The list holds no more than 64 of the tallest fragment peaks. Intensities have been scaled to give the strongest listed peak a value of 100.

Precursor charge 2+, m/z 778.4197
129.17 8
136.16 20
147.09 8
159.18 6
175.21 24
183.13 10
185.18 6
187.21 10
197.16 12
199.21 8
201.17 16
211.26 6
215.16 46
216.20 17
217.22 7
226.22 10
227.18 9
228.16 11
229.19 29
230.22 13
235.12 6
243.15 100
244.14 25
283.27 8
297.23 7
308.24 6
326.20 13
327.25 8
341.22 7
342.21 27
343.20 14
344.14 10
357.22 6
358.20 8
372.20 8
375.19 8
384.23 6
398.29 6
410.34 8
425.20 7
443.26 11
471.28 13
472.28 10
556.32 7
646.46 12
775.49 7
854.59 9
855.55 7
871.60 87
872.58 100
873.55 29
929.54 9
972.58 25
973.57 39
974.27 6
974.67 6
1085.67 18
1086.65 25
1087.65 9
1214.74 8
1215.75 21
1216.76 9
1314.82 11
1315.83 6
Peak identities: 243.15 b_2; 871.60 y_8; 215.16 a_2; 342.21 b_3; 972.58 y_9; 175.21 y_1; 1085.67 y_10; 471.28 b_4; 646.46 y_6; 443.26 a_4; 854.59 y_8-NH3; 375.19 y_3; 358.20 y_3-NH3; 1214.74 y_11; 556.32 a_5; 357.22 y_3-H2O
Call: LEVELTPQGTLAER
ID confidence: 99%
Other candidates: none
PTMs: none; Formula: C67H114N18O24; Theoretical neutral mass: 1554.8253 Da; Explained intensity: 39%; Bonds covered: 8 of 13; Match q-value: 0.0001

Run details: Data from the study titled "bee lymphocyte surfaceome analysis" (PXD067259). The origin of the sample is Apis mellifera. Experimental condition: material: hemocytes; extract: cell-surface tryptic shaving peptides. Digested with trypsin. Spectra were acquired by HCD fragmentation; the instrument was Orbitrap Exploris 240. Fragments were measured at unit resolution, so match them within 0.5 m/z.